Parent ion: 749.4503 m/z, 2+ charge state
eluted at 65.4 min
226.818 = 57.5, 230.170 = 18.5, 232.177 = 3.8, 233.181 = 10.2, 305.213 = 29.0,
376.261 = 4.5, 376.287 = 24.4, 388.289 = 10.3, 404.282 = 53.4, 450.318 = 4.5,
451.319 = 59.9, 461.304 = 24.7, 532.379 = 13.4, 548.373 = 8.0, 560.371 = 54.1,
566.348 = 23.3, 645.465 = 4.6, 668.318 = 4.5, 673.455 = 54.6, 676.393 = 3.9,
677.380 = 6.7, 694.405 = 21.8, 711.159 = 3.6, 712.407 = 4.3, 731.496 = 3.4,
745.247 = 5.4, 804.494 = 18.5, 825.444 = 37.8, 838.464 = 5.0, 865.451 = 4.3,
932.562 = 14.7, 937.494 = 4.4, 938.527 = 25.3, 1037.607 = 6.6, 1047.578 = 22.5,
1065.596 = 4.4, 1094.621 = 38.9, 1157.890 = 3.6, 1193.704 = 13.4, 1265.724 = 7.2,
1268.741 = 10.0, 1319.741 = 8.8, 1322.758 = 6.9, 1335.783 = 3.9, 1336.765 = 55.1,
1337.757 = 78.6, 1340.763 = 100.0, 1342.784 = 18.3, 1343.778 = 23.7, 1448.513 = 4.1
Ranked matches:
1) [TMTpro]-VGVIMQDK[TMTpro]: confident
Matched intensity: 52%
Backbone bonds with an ion: 7 of 7
Neutral mass: 1496.886 Da
Assigned peaks:
305.21 → cleaved tag
376.29 → a1
404.28 → b1
451.32 → y1
461.30 → b2
532.38 → a3
560.37 → b3
566.35 → y2
645.47 → a4
673.46 → b4
676.39 → y3-H2O
677.38 → y3-NH3
694.41 → y3
804.49 → b5
825.44 → y4
932.56 → b6
938.53 → y5
1037.61 → y6
1047.58 → b7
1094.62 → y7

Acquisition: The peptides come from proteins digested with trypsin. The peptides were measured on Orbitrap Fusion Lumos.